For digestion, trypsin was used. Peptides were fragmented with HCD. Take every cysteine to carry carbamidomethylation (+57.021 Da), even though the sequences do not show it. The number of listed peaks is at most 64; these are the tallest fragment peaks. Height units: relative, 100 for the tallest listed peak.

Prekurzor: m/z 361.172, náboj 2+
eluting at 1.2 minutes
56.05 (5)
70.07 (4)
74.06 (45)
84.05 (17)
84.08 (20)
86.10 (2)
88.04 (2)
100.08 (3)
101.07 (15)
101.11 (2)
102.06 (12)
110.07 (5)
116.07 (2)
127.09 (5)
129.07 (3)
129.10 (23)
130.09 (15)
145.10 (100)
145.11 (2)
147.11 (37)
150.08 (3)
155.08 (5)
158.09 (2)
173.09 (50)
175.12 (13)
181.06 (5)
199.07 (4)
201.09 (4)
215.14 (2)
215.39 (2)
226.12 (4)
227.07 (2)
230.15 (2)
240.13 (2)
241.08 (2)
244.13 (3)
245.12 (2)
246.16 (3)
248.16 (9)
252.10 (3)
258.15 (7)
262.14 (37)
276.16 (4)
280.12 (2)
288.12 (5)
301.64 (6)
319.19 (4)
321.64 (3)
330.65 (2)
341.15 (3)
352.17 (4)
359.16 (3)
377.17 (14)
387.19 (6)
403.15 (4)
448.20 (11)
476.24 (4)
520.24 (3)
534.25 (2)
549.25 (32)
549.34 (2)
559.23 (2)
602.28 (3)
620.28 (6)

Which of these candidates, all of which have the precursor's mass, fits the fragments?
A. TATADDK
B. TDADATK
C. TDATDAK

The peptide is TATADDK (A). b and y ions with a match: 7 for A, 5 for B and 3 for C.

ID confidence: 0.99
Ions assigned:
145.10: a2
173.09: b2
74.06: a1
262.14: y2
147.11: y1
549.25: y5
129.10: y1-H2O
84.08: imm K-NH3
130.09: y1-NH3
377.17: y3
448.20: y4
620.28: y6
301.64: y6-H2O++
155.08: b2-H2O
288.12: TAD internal
403.15: TADD internal
352.17: precursor-H2O++
602.28: y6-H2O
244.13: y2-H2O
359.16: y3-H2O
88.04: imm D
101.11: imm K
245.12: y2-NH3